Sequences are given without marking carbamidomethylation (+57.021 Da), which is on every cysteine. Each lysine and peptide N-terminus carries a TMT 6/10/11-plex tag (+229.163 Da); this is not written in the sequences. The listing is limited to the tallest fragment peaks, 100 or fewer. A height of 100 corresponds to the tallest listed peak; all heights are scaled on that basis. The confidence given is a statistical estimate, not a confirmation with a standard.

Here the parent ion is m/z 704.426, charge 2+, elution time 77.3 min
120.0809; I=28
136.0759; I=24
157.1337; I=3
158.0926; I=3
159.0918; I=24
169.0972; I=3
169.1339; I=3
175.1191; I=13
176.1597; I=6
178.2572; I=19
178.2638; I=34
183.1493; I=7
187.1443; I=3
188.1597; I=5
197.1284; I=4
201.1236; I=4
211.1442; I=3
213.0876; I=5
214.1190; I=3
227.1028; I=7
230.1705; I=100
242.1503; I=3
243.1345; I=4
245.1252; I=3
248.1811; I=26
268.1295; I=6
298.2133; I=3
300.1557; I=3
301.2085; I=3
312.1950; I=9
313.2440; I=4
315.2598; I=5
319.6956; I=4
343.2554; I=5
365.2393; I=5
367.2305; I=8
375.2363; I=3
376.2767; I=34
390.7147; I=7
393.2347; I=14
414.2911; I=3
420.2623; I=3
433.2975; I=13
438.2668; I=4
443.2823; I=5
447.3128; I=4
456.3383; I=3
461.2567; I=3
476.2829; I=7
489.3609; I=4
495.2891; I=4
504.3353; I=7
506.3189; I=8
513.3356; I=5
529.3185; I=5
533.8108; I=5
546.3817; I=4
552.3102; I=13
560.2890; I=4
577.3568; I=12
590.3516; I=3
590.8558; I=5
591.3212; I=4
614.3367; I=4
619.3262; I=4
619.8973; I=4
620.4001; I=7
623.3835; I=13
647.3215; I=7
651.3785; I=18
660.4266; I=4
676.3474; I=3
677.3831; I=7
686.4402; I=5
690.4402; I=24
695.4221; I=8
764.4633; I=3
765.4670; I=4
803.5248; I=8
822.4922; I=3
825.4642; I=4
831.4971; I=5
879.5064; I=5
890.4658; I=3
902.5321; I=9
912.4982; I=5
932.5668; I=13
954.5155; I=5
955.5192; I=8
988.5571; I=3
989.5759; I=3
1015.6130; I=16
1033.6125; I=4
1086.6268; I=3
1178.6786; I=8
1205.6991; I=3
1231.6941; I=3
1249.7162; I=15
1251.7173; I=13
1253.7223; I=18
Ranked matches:
1. YLALLETLSR (confidence 99%)
PTMs: only the fixed ones
Formula: C62[13C]4H111N14[15N]O18
Theoretical neutral mass: 1406.8336 Da
Share of listed intensity explained: 33%
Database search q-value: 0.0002
Protein: Solute carrier family 12 member 9 (Slc12a9, A0A8C2QDJ9)
Organism: Cricetulus griseus
Precursor neutral mass: 1406.837 Da
Stretches of unproven order: L8-S9
Fragment annotation:
| m/z | ion |
|---|---|
| 136.0759 | imm Y |
| 158.0926 | y1-17 |
| 175.1191 | y1 |
| 230.1705 | cleaved tag |
| 245.1252 | y2-17 |
| 298.2133 | int. LAL |
| 365.2393 | a1 |
| 375.2363 | y3 |
| 393.2347 | b1 |
| 476.2829 | y4 |
| 506.3189 | b2 |
| 577.3568 | b3 |
| 690.4402 | b4 |
| 695.4221 | parent-18(2+) |
| 803.5248 | b5 |
| 831.4971 | y7 |
| 902.5321 | y8 |
| 932.5668 | b6 |
| 1015.6130 | y9 |
| 1033.6125 | b7 |

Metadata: The material is from Cricetulus griseus. Sample conditions: tmt channels: CHO-K1-IgG cells, CHL-YN-IgG cells, lung tissue (triplicates); fraction: 24. The enzyme used for digestion was trypsin. Recorded with HCD fragmentation (instrument: Orbitrap Fusion Lumos).